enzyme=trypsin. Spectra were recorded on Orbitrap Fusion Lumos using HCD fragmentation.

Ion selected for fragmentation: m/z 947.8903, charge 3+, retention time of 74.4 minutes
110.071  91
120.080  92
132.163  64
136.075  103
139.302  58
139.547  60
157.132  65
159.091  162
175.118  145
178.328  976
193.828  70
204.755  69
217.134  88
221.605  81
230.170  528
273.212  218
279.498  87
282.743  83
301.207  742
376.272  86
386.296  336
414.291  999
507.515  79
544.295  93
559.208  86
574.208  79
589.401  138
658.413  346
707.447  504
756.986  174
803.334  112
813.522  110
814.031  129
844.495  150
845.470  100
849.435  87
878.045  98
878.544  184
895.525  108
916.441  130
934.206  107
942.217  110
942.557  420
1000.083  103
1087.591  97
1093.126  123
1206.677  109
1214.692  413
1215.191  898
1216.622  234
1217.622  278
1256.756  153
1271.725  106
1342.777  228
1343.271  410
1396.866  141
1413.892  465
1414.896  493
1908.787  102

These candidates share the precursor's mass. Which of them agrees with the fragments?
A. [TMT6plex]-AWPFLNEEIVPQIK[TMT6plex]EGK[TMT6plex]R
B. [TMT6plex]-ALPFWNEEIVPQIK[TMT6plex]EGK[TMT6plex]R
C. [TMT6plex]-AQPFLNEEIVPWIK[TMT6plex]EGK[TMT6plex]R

Select B ([TMT6plex]-ALPFWNEEIVPQIK[TMT6plex]EGK[TMT6plex]R).

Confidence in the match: 0.99
Fragment matches: 120.080 immonium F, 159.091 immonium W, 175.118 y1, 230.170 whole tag, 273.212 a1, 301.207 b1, 386.296 a2, 414.291 b2, 544.295 int. LPFW, 589.401 y3, 658.413 b4, 707.447 y8++, 756.986 y9++, 803.334 int. PFWNEE, 813.522 y10++, 844.495 b5, 878.045 y11++, 878.544 y11++ iso1, 942.217 precursor-NH3+++, 942.557 y12++, 1087.591 b7, 1214.692 y16++, 1215.191 y16++ iso1, 1216.622 b8, 1217.622 b8 iso1, 1396.866 y8-NH3, 1413.892 y8, 1414.896 y8 iso1